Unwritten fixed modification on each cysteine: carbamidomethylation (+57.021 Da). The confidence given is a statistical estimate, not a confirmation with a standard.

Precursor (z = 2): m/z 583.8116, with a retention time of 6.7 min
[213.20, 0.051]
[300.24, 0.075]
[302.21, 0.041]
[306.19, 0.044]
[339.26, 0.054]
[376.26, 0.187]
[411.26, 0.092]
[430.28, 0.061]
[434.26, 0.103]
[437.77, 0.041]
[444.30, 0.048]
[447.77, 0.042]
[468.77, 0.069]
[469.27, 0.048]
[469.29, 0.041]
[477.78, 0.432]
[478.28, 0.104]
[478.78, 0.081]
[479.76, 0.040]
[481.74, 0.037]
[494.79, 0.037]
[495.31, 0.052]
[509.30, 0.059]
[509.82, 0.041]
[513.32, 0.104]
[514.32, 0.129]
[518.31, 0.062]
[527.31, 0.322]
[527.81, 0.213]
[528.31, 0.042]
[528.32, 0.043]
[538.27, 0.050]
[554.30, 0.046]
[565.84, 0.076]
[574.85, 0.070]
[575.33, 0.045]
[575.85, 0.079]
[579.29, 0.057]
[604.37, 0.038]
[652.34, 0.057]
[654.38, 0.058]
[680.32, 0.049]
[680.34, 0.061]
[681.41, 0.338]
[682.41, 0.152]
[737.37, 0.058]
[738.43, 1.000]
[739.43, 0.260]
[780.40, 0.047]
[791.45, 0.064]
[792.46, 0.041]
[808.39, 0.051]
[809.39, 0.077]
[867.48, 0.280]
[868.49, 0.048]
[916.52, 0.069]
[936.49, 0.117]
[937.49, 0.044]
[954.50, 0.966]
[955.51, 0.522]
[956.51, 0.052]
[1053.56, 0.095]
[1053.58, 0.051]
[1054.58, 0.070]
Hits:
* IVSEGPAHTGAK 0.99
Modifications: none; Chemical formula: C50H83N15O17; Calculated monoisotopic mass: 1165.6091 Da; Error: -0.4 ppm; Matched intensity: 69%; Neutral mass: 1165.609 Da; Residues the ladder does not order: P6-A7, T9-K12
Fragment ions: y8 = 738.43; y10 = 954.50; y10 13C = 955.51; y10++ = 477.78; y7 = 681.41; y11++ = 527.31; y9 = 867.48; y8 13C = 739.43; y4 = 376.26; y7 13C = 682.41; y10-H2O = 936.49; y5 = 513.32; y9++ = 434.26; y11 = 1053.56; b4-H2O = 411.26; b3 = 300.24; precursor-H2O++ = 574.85; b8 = 791.45; b7 = 654.38; y5-H2O = 495.31; b2 = 213.20; y9 13C = 868.49; b8 13C = 792.46

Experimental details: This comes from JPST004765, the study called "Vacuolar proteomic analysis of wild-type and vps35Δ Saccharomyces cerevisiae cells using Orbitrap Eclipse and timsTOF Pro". This one is from Saccharomyces cerevisiae. Recorded for this sample: strain: BY4741; material: isolated vacuoles; genotype: wild type; time: stationary phase. Proteolysis: trypsin. Fragment masses are of low resolution, good to about 0.5 m/z.